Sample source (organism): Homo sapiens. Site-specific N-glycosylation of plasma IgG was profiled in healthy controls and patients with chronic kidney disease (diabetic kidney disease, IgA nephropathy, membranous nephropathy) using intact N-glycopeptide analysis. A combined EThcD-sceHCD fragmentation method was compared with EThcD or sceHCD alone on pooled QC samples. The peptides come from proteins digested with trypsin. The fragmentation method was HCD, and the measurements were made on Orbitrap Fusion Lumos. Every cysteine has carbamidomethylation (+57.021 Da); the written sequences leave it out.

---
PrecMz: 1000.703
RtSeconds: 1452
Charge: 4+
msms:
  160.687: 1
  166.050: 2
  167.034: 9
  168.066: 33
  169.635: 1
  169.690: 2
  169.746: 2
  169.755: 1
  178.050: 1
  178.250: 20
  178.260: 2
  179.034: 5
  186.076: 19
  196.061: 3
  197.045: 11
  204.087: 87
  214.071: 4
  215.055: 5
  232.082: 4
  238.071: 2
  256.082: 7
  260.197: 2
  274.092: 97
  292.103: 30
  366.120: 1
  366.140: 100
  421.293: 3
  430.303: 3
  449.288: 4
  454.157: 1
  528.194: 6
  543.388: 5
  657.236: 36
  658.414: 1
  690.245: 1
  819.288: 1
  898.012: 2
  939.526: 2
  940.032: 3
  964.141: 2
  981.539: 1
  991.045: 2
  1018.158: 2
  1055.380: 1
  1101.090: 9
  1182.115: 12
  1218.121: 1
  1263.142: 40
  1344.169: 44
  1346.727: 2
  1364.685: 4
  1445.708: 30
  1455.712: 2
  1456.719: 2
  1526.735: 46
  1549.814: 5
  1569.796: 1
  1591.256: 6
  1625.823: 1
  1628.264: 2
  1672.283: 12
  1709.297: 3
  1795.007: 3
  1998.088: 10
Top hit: VVLHPN(HexNAc4Hex5NeuAc2)YSQVDIGLIK
Confidence in the match: 0.90
PTMs: an N-glycan of composition HexNAc4Hex5NeuAc2 on N6; Chemical formula: C167H271N27O84; Calculated mass: 3998.7764 Da; Backbone bonds with an ion: 5 of 15; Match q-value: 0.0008; Precursor neutral mass: 3998.783 Da
Explained peaks: 168.066 (HexNAc-2H2O oxonium); 186.076 (HexNAc-H2O oxonium); 204.087 (HexNAc oxonium); 260.197 (y(2)); 274.092 (NeuAc-H2O oxonium); 292.103 (NeuAc oxonium); 366.140 (HexHexNAc oxonium); 421.293 (a(4)); 430.303 (y(4)); 449.288 (b(4)); 528.194 (Hex2HexNAc oxonium); 543.388 (y(5)); 657.236 (HexHexNAcNeuAc oxonium); 658.414 (y(6)); 898.012 (Y0^2); 1101.090 (Y2^2); 1182.115 (Y3^2); 1263.142 (Y4^2); 1344.169 (Y5^2); 1346.727 (y(12)); 1795.007 (Y0); 1998.088 (Y1)